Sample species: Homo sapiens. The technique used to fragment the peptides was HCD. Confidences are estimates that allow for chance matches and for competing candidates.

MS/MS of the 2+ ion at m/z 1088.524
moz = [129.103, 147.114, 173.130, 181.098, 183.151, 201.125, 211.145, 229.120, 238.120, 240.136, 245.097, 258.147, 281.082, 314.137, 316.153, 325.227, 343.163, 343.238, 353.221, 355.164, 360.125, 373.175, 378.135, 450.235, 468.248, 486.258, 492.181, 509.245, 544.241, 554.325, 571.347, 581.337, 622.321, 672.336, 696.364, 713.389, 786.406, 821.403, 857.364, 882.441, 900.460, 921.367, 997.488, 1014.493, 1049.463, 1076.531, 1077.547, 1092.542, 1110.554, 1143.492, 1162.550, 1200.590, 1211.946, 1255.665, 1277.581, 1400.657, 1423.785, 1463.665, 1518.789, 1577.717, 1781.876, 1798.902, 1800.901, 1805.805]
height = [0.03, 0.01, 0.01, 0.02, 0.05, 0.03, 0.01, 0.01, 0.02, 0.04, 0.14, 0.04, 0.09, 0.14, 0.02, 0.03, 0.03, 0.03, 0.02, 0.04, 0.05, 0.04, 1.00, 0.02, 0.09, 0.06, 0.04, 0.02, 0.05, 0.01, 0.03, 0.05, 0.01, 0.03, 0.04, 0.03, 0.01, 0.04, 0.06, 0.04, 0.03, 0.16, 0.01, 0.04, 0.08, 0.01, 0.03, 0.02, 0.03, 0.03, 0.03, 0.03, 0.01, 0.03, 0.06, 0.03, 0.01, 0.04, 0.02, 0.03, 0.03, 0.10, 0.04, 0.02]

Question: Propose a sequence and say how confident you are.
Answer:
* LGSIDLNWDLKPASSSNPM(ox)D (99%)

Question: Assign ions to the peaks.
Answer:
| m/z | ion |
|---|---|
| 173.130 | int SI-CO |
| 201.125 | int SI |
| 229.120 | int ID |
| 240.136 | b3-H2O |
| 245.097 | int PM(ox) |
| 258.147 | b3 |
| 281.082 | y2 |
| 314.137 | y3-CH4SO |
| 316.153 | int SID |
| 343.163 | int DLN |
| 353.221 | b4-H2O |
| 360.125 | y3-H2O |
| 373.175 | int GSID |
| 378.135 | y3 |
| 468.248 | b5-H2O |
| 486.258 | b5 |
| 492.181 | y4 |
| 544.241 | int PASSSN |
| 581.337 | b6-H2O |
| 696.364 | b7-NH3 |
| 713.389 | b7 |
| 857.364 | y9-CH4SO |
| 882.441 | b8-NH3 |
| 921.367 | y9 |
| 997.488 | b9-NH3 |
| 1014.493 | b9 |
| 1049.463 | y10 |
| 1110.554 | b10-NH3 |
| 1162.550 | y11 |
| 1255.665 | b11 |
| 1277.581 | y12 |
| 1423.785 | b13 |
| 1463.665 | y13 |
| 1577.717 | y14 |
| 1781.876 | b17-NH3 |
| 1798.902 | b17 |
| 1805.805 | y16 |

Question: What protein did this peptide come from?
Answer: F-box only protein 42 (FBXO42, Q6P3S6), residues 497 to 516.